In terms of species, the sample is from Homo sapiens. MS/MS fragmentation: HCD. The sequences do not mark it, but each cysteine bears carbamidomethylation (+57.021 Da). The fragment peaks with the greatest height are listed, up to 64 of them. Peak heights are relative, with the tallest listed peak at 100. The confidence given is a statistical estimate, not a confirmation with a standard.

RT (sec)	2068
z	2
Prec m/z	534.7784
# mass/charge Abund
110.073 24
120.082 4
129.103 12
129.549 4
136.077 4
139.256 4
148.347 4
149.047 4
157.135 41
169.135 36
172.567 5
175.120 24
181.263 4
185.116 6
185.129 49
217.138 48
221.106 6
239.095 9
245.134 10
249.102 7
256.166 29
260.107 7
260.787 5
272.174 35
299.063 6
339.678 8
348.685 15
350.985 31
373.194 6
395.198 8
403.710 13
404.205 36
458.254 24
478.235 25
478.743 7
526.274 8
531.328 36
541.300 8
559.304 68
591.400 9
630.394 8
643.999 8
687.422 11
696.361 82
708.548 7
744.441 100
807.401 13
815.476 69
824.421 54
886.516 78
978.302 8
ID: LMQHTWPR
Est. probability: 0.99
PTMs: none | Chemical formula: C48H73N15O11S | Calculated mass: 1067.5335 Da | Explained intensity: 44% | Protein match: TELO2-interacting protein 2 (TTI2, Q6NXR4) | Position in protein: 413-420 | Stretches of unproven order: none
Annotation:
- 696.36: y(5)
- 559.30: y(4)
- 824.42: y(6)
- 217.14: a(2)
- 404.21: y(6)-NH3²⁺
- 272.17: y(2)
- 478.24: y(7)²⁺
- 175.12: y(1)
- 458.25: y(3)
- 110.07: imm. H
- 348.69: y(5)²⁺
- 403.71: y(6)-H2O²⁺
- 807.40: y(6)-NH3
- 245.13: b(2)
- 339.68: y(5)-H2O²⁺
- 260.11: int MQ
- 373.19: b(3)